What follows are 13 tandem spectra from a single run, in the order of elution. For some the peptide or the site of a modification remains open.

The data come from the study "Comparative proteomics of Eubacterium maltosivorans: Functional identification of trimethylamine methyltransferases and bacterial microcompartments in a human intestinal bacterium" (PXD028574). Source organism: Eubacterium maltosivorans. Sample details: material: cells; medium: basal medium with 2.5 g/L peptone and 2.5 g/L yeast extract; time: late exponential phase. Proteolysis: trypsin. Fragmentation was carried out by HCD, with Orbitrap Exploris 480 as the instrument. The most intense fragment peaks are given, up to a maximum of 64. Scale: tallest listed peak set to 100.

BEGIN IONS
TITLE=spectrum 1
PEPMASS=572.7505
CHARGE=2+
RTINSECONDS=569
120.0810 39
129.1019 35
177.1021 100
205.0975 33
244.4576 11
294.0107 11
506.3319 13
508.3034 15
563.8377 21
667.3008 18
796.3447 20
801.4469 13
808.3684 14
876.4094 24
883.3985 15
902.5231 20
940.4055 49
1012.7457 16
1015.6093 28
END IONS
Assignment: GFGSENTSAM(+15.99)K [0.90]
Modifications: oxidation on M10; Chemical formula: C46H73N13O19S; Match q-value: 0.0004; Order not fixed by the main ion series: G1-F2, N6-K11
Marked peaks: 177.10 -> a2; 940.41 -> y9; 120.08 -> immonium F; 129.10 -> y1-H2O; 205.10 -> b2; 876.41 -> y9-CH4SO; 796.34 -> y7; 667.30 -> y6; 883.40 -> y8

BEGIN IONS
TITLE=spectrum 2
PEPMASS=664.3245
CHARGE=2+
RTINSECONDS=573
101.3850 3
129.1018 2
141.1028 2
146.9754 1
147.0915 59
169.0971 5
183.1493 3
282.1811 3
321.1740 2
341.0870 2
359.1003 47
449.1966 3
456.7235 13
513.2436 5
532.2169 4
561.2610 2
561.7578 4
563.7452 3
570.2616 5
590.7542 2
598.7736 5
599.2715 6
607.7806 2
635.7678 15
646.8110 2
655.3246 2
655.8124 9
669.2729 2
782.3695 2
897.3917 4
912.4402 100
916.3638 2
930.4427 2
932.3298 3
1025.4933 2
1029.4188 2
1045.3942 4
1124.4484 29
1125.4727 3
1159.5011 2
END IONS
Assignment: RMEDHLDKNGI [0.90]
Modifications: none; Chemical formula: C54H90N18O19S; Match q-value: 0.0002; Order not fixed by the main ion series: R1-D4
Marked peaks: 655.81 -> precursor-NH3^2+; 599.27 -> b10^2+ M+1; 513.24 -> b8^2+; 598.77 -> b10^2+; 570.26 -> b9^2+; 532.22 -> b4; 561.76 -> b9-NH3^2+; 897.39 -> b7; 449.20 -> b7^2+; 1025.49 -> b8; 561.26 -> b9-H2O^2+; 655.32 -> precursor-H2O^2+; 782.37 -> b6; 669.27 -> b5

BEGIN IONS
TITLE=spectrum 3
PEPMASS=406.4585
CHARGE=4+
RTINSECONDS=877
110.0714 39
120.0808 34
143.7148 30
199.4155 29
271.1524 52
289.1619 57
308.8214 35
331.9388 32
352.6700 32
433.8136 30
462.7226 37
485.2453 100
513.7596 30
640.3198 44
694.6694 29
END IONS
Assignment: RNVDITHFVHDNR [0.90]
Modifications: none; Chemical formula: C69H107N25O21; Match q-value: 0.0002; Order not fixed by the main ion series: R1-N2, V3-D4, I5-T6, H7-F8, V9-D11, N12-R13
Marked peaks: 485.25 -> b4; 289.16 -> y2; 271.15 -> b2; 640.32 -> y5; 110.07 -> immonium H; 462.72 -> y7^2+; 308.82 -> y7^3+; 120.08 -> immonium F

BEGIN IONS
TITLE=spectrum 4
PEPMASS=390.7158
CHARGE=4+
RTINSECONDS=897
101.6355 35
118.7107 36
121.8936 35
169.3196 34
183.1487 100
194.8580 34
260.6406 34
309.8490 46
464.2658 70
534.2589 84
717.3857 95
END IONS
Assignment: KEEFVPIEEGKVR [0.90]
Modifications: none; Chemical formula: C70H114N18O22; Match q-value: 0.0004; Order not fixed by the main ion series: K1-F4, P6-I7, E8-R13
Marked peaks: 717.39 -> y6; 534.26 -> b4; 464.27 -> y8^2+; 309.85 -> y8^3+

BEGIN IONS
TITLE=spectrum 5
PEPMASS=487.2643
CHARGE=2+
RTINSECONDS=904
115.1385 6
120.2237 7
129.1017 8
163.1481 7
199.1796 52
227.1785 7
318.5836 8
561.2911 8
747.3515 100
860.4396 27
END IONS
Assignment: ILGEGDLEK [0.90]
Modifications: none; Chemical formula: C42H72N10O16; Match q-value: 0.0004; Order not fixed by the main ion series: G3-E4, G5-K9
Marked peaks: 747.35 -> y7; 199.18 -> a2; 860.44 -> y8; 561.29 -> y5; 129.10 -> y1-H2O; 227.18 -> b2

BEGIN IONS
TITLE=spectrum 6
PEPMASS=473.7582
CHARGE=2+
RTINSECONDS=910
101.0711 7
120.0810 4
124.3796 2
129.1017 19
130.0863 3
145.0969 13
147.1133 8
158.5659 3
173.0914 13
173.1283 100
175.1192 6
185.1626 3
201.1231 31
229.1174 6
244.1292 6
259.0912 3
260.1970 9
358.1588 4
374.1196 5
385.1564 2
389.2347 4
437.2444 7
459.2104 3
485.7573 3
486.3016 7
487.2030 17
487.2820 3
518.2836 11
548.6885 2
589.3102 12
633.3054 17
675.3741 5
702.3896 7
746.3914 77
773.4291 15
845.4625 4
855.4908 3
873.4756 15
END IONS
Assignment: TVLDEEIK [0.99]
Modifications: none; Chemical formula: C41H71N9O16; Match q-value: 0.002; Order not fixed by the main ion series: none
Marked peaks: 173.13 -> a2; 746.39 -> y6; 201.12 -> b2; 129.10 -> y1-H2O; 487.20 -> int(LDEE); 633.31 -> y5; 518.28 -> y4; 260.20 -> y2; 147.11 -> y1; 229.12 -> int(LD); 374.12 -> int(DEE); 845.46 -> y7; 358.16 -> int(LDE); 389.23 -> y3; 130.09 -> y1-NH3; 259.09 -> int(EE)

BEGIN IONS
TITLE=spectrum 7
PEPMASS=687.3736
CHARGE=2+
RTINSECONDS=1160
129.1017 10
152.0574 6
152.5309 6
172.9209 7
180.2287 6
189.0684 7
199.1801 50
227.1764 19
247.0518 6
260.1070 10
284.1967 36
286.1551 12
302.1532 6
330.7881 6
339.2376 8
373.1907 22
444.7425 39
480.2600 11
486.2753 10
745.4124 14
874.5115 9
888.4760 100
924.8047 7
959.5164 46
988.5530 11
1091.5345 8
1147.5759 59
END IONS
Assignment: LLGMAPQQSSITK [0.90]
Modifications: none; Chemical formula: C59H104N16O19S; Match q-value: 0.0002; Order not fixed by the main ion series: P6-K13
Marked peaks: 888.48 -> y8; 1147.58 -> y11; 199.18 -> a2; 959.52 -> y9; 444.74 -> y8^2+; 284.20 -> b3; 373.19 -> int(LGMA); 227.18 -> b2; 480.26 -> y9^2+; 129.10 -> y1-H2O; 486.28 -> b5; 260.11 -> int(GMA); 189.07 -> int(GM); 302.15 -> int(LGM)

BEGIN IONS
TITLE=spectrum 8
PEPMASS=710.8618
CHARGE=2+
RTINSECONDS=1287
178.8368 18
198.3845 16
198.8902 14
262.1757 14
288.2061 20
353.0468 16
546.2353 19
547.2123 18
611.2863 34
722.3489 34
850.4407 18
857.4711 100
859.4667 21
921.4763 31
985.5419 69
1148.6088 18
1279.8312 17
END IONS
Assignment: GNTYGAPTEIEIR [0.90]
Modifications: none; Chemical formula: C61H97N17O22; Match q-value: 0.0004; Order not fixed by the main ion series: G1-T3, G5-A6, P7-E11, I12-R13
Marked peaks: 857.47 -> y7; 985.54 -> y9; 288.21 -> y2; 546.24 -> b6-H2O; 547.21 -> b6-NH3; 1148.61 -> y10

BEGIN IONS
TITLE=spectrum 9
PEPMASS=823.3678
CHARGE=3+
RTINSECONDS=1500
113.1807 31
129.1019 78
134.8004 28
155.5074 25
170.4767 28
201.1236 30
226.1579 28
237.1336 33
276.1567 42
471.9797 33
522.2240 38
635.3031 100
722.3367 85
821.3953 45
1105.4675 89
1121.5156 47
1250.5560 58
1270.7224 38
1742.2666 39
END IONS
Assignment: VYKEDPEEDIEDGQVSIMDEK [0.90]
Modifications: none; Chemical formula: C104H162N24O43S; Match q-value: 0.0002; Order not fixed by the main ion series: V1-D5, P6-D9, D12-Q14, S16-I17, M18-D19, E20-K21
Marked peaks: 635.30 -> b5; 1105.47 -> b9; 722.34 -> y6; 129.10 -> y1-H2O; 1250.56 -> y11; 1121.52 -> y10; 821.40 -> y7; 276.16 -> y2; 522.22 -> y4; 201.12 -> int(SI)

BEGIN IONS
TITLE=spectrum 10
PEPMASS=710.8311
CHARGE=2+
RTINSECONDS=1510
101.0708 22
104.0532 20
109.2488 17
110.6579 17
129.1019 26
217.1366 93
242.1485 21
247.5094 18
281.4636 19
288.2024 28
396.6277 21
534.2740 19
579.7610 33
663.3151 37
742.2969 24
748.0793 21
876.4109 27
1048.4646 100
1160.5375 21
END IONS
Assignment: MLQGDNVEDMIR [0.90]
Modifications: none; Chemical formula: C57H97N17O21S2; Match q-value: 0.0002; Order not fixed by the main ion series: M1-Q3, G4-D5, N6-V7, D9-M10, I11-R12
Marked peaks: 1048.46 -> y9; 217.14 -> a2; 663.32 -> y5; 579.76 -> y10-H2O^2+; 288.20 -> y2; 876.41 -> y7; 101.07 -> immonium Q; 242.15 -> int(LQ); 104.05 -> immonium M; 534.27 -> y4

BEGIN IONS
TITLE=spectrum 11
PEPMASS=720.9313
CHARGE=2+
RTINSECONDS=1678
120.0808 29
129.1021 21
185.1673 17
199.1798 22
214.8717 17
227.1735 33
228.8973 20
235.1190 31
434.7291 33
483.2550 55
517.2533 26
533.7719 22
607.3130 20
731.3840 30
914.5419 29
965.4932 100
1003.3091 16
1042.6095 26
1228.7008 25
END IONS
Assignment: VLSVQNGTAVLALR [0.60]
Marked peaks: 914.54 -> y9; 1042.61 -> y10; 1228.70 -> y12; 185.17 -> a2

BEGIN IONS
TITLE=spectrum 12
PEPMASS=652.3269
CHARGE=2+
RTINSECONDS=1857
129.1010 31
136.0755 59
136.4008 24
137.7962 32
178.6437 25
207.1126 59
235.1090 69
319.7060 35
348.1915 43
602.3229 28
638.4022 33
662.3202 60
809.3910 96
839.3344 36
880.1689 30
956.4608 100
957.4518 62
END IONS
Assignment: SFIFFTNNASR [0.90]
Modifications: none; Chemical formula: C60H86N16O17; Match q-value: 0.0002; Order not fixed by the main ion series: S1-F2, T6-R11
Marked peaks: 956.46 -> y8; 809.39 -> y7; 235.11 -> b2; 662.32 -> y6; 207.11 -> a2; 348.19 -> b3

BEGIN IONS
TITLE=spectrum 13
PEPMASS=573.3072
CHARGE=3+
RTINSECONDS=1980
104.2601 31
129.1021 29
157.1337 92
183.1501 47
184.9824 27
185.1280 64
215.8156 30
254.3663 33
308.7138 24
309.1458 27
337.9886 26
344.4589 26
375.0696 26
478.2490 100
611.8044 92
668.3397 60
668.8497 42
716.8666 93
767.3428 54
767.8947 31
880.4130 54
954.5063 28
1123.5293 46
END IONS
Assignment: ALTPIVDKLSEEMSGK [0.90]
Modifications: none; Chemical formula: C74H128N18O26S; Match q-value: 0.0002; Order not fixed by the main ion series: A1-L2, D7-K8, L9-K16
Marked peaks: 478.25 -> y13^3+; 716.87 -> y13^2+; 611.80 -> y11^2+; 157.13 -> a2; 185.13 -> b2; 668.34 -> y12^2+; 880.41 -> y8; 1123.53 -> y10; 129.10 -> y1-H2O